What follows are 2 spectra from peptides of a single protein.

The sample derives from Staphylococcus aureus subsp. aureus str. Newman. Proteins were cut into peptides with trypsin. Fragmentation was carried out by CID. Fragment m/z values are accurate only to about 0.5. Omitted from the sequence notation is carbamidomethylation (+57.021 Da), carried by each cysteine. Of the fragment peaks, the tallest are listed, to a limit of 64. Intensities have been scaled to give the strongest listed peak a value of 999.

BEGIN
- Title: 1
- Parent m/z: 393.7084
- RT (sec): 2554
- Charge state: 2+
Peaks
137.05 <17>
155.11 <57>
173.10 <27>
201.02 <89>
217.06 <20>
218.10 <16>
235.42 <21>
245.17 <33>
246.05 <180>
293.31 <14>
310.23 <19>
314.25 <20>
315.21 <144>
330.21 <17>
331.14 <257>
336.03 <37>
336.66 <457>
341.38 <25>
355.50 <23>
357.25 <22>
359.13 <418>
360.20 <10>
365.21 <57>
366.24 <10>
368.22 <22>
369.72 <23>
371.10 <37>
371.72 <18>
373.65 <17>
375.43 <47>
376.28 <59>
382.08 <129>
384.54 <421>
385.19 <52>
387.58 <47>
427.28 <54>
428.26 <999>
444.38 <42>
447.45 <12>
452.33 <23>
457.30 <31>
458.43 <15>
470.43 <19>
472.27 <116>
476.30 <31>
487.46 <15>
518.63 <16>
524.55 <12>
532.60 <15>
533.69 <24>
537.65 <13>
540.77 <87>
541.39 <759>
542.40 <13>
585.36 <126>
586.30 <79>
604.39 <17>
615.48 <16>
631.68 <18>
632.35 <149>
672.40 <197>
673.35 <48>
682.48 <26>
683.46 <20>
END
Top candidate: GGMILCK(+8), 0.99
Assignments:
mz,ion
428.26,y3
541.39,y4
336.66,y5^2+
384.54,parent-H2O^2+
359.13,b4
672.40,y5
246.05,b3
632.35,b6
315.21,y2
472.27,b5
155.11,y1
365.21,y6^2+
673.35,y5 13C
542.40,y4 13C
360.20,b4 13C

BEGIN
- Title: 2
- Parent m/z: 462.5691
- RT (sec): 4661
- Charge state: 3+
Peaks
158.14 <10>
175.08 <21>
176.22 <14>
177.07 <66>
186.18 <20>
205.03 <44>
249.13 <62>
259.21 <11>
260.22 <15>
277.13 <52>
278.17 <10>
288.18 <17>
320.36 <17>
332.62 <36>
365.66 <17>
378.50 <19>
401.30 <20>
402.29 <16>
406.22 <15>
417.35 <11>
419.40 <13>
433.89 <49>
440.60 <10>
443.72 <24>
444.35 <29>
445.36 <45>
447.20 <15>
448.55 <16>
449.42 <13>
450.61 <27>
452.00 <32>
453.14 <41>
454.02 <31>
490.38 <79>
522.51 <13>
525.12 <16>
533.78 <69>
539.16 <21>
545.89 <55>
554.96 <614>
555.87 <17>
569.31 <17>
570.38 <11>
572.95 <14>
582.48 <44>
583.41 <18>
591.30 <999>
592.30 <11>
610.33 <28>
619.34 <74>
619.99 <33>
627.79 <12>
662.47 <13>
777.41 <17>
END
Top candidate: GFDEK(+8)AFEEVAK(+8), 0.99
Assignments:
mz,ion
591.30,y10^2+
533.78,y9^2+
177.07,a2
205.03,b2
401.30,y7^2+

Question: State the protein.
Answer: Serine hydroxymethyltransferase (glyA, A6QIV7).

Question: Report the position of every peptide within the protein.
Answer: GGMILCK (233-239), GFDEKAFEEVAK (368-379).

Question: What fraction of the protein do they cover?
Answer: The peptides include 19 of the 412 residues of the protein (5%).